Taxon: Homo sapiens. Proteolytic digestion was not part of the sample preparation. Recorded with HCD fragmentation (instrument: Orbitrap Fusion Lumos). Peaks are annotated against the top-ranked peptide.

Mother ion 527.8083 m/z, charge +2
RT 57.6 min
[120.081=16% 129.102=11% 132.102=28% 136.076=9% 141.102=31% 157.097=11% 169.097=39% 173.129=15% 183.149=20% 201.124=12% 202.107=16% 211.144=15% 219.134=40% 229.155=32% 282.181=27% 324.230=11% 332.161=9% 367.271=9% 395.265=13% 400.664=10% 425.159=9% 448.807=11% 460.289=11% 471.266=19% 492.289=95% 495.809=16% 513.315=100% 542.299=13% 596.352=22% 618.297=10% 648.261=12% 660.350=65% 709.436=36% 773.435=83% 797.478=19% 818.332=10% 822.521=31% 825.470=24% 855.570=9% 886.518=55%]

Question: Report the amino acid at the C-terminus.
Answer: Leucine or isoleucine, i.e. L/I.

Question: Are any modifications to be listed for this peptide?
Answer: Yep: oxidation on M5.

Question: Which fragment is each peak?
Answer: 132.102 -> y1 +L; 513.315 -> y4 +PQR; 660.350 -> y5 +M(+15.99); 773.435 -> y6 +L; 886.518 -> y7 +L; 492.289 -> y8²⁺ +P; 169.097 -> b2 +AP; 282.181 -> b3 +L; 395.265 -> b4 +L; 542.299 -> b5 +M(+15.99); 596.352 -> y5-CH4SO; 709.436 -> y6-CH4SO; 822.521 -> y7-CH4SO; 460.289 -> y8-CH4SO²⁺; 141.102 -> a2; 367.271 -> a4; 495.809 -> prec-CH4SO²⁺; 183.149 -> int. PL-CO; 211.144 -> int. PL; 324.230 -> int. PLL; 471.266 -> int. PLLM(+15.99)

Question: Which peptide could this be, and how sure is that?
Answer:
  APLLM(+15.99)PQRL (firm)

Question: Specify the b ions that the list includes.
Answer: b2, b3, b4 and b5.

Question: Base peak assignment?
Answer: The peak at m/z 513.315 is the ion y4, which here means the last 4 residues (PQRL), charge 1+.